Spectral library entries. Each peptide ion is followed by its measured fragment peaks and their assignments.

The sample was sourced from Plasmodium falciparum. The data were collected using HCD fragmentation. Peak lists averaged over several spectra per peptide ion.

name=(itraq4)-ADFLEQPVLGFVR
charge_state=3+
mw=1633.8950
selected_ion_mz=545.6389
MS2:
129.066, 13; 136.076, 14; 145.108, 6 intact tag
158.093, 6 y1-NH3; 169.134, 51 int PV-CO; 175.119, 31 y1
197.129, 24 int PV; 205.098, 6 int GF; 216.146, 6 b1
219.150, 4; 240.098, 14 int EQ-H2O; 257.161, 14 y2-NH3
258.109, 5 int EQ; 274.188, 5 y2; 291.216, 20
318.182, 10 int LGF; 331.174, 65 b2; 360.689, 6
389.256, 5; 394.246, 8 y7++; 404.230, 4 y3-NH3
421.257, 8 y3; 449.271, 6; 450.248, 23 a3
461.252, 6 y4-NH3; 476.240, 5; 478.243, 100 b3
478.278, 53 y4; 486.309, 5; 563.333, 17 a4
574.336, 6 y5-NH3; 591.325, 42 b4; 591.363, 67 y5
690.431, 25 y6; 692.375, 5 a5; 720.370, 43 b5
737.397, 8; 787.484, 83 y7; 848.429, 22 b6
898.518, 6 y8-NH3
Chance of being right: 0.99

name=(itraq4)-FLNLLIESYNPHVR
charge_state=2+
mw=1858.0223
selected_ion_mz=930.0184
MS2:
110.071, 7 Imm-H; 136.076, 9 Imm-Y; 145.108, 23 intact tag
145.113, 10; 173.519, 6; 175.119, 15 y1
216.098, 5; 228.135, 5 int LN; 235.119, 11 int PH
244.093, 13; 264.183, 13 a1; 291.215, 8
292.178, 37 b1; 372.152, 8; 405.263, 18 b2
416.217, 6; 491.273, 13 y4-NH3; 491.312, 12 a3
508.300, 34 y4; 517.303, 7; 519.306, 100 b3
540.364, 5; 604.395, 31 a4; 622.342, 10 y5
630.385, 6; 632.390, 94 b4; 717.479, 6 a5
745.475, 41 b5; 785.407, 11 y6; 858.560, 11 b6
872.439, 40 y7; 921.507, 12 parent-NH3++; 983.476, 6 y8-H2O
987.602, 6 b7; 1001.481, 59 y8; 1114.566, 71 y9
1227.650, 59 y10; 1340.735, 17 y11; 1454.778, 19 y12
1567.863, 10 y13
Chance of being right: 0.99

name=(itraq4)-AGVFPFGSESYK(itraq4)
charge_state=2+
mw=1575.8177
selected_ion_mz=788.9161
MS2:
136.076, 18 Imm-Y; 145.109, 22 intact tag; 216.146, 17 b1
246.194, 9; 273.168, 19 b2; 291.215, 91 y1
344.241, 68 a3; 372.237, 54 b3; 388.267, 11
390.283, 10; 402.248, 12; 404.299, 12
442.254, 100; 447.304, 18; 454.278, 19 y2
457.289, 15; 459.267, 9; 491.309, 31 a4
519.305, 47 b4; 528.327, 17; 535.263, 12
541.319, 71; 561.348, 10; 572.389, 8
573.326, 40; 583.319, 9; 601.828, 16
658.364, 8; 670.355, 11 y4; 672.363, 18
675.394, 12; 727.484, 10; 745.388, 8
745.499, 17; 814.406, 18 y6; 822.458, 13
826.401, 28; 862.909, 12; 952.412, 9
1058.526, 29 y8
Chance of being right: 0.99

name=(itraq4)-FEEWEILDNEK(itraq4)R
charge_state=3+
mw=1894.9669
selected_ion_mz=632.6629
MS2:
110.071, 100; 127.087, 16; 130.065, 31
136.076, 27; 145.108, 99 intact tag; 159.092, 78 Imm-W
175.119, 73 y1; 224.161, 63 y2++; 228.182, 20
249.123, 37; 255.145, 24; 257.140, 17
259.092, 15 int EE; 264.182, 16 a1; 277.118, 44
285.135, 30; 291.215, 90; 292.178, 31 b1
316.129, 29 int EW; 328.140, 40; 345.704, 89 y4++
404.299, 21; 406.161, 22; 421.221, 28 b2
427.161, 15; 447.316, 41 y2; 459.760, 16 y6++
516.297, 20 y7++; 520.288, 17; 537.315, 37
550.264, 83 b3; 690.402, 51 y4; 707.422, 25
708.347, 15 a4; 736.339, 31 b4; 805.429, 39 y5
822.448, 24; 865.385, 47 b5; 918.513, 40 y6
1031.597, 20 y7
Chance of being right: 0.99

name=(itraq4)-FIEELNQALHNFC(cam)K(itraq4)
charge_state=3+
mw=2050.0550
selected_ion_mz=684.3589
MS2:
110.071, 83 Imm-H; 129.102, 11; 136.076, 22
145.108, 48 intact tag; 159.092, 10; 169.097, 10
228.134, 13 int LN; 228.182, 12; 233.165, 16
251.150, 13 int LH; 252.109, 15 int HN; 291.215, 98 y1
292.177, 29 b1; 348.236, 15; 404.299, 17
405.261, 28 b2; 425.211, 23 y5++; 428.273, 21
438.284, 13; 451.246, 66 y2; 457.290, 14
499.311, 28; 509.770, 13; 534.305, 46 b3
557.305, 44; 598.314, 72 y3; 611.837, 14
628.343, 24; 635.357, 11 a4; 663.347, 100 b4
667.427, 17; 678.683, 13 parent-NH3+++; 695.328, 14 y4-NH3
712.357, 87 y4; 776.431, 40 b5; 832.924, 19
849.416, 43 y5; 890.474, 22 b6; 962.500, 14 y6
1018.531, 10 b7
Chance of being right: 0.99

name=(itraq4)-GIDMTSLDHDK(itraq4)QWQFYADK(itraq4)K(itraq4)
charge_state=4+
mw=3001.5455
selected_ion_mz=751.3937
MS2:
136.076, 13 Imm-Y; 145.109, 25 intact tag; 202.130, 13 b1
282.209, 51 y2++; 291.215, 63 y1; 378.247, 14
404.299, 13; 419.310, 31; 430.242, 100 b3
456.774, 16 y5++; 486.305, 12; 530.307, 24 y6++
538.278, 21; 543.941, 15 b12+++; 561.284, 20 b4
563.412, 74 y2; 592.007, 42 y10+++; 596.641, 15
605.971, 20 b13+++; 615.283, 15 b10++; 615.347, 23
639.322, 17; 644.317, 17 b5-H2O; 648.654, 34 b14+++
656.409, 57; 675.701, 15; 676.034, 86 y12+++
678.441, 18 y3; 694.698, 15; 724.354, 16
731.348, 13 b6-H2O; 745.765, 18; 746.891, 17 parent-H2O++++
747.139, 16 parent-NH3++++; 749.476, 24 y4; 815.412, 14 b12++
858.443, 15 y17+++; 912.540, 29 y5; 953.485, 18
977.471, 28 b8
Chance of being right: 0.99